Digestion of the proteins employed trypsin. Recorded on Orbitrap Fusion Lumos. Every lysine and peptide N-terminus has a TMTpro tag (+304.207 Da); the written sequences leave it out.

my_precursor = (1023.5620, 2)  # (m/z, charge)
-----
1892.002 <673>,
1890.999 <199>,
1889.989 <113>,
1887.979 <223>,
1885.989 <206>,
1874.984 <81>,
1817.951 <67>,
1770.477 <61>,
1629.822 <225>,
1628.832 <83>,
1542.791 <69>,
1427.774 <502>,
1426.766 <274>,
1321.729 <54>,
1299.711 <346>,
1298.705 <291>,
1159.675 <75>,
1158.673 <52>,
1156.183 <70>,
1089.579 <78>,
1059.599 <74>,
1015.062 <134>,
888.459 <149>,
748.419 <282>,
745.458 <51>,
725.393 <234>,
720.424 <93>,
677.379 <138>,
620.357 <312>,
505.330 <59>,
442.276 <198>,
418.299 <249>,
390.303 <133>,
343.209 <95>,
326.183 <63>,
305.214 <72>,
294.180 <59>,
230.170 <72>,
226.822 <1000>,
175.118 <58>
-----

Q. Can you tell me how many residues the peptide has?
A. Residue count: 17.

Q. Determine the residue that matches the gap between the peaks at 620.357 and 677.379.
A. The spacing of 57.022 matches glycine (G), whose residue mass is 57.021.

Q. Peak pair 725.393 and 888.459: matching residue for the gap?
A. Subtraction gives 163.066, which matches the residue mass of tyrosine (Y) (163.063).

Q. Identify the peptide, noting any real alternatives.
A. LSDGAPLTVYPGEVPAR
Estimated probability: 99%

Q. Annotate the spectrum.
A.
* 175.118 = y1
* 343.209 = y3
* 442.276 = y4
* 725.393 = y7
* 888.459 = y8
* 1298.705 = y12
* 1426.766 = y14
* 1628.832 = y16
* 418.299 = b1
* 505.330 = b2
* 620.357 = b3
* 677.379 = b4
* 748.419 = b5
* 1059.599 = b8
* 1158.673 = b9
* 1321.729 = b10
* 326.183 = y3-NH3
* 390.303 = a1
* 720.424 = a5
* 305.214 = cleaved tag
* 1159.675 = b9 M+1
* 1299.711 = y12 M+1

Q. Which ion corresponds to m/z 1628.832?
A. You are looking at y16 at m/z 1628.832, which corresponds to the last 16 residues (SDGAPLTVYPGEVPAR), charge 1+.

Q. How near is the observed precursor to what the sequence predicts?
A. We calculate m/z 1023.5632, so the error is -1.1 ppm.

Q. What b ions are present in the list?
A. b1, b2, b3, b4, b5, b8, b9 and b10.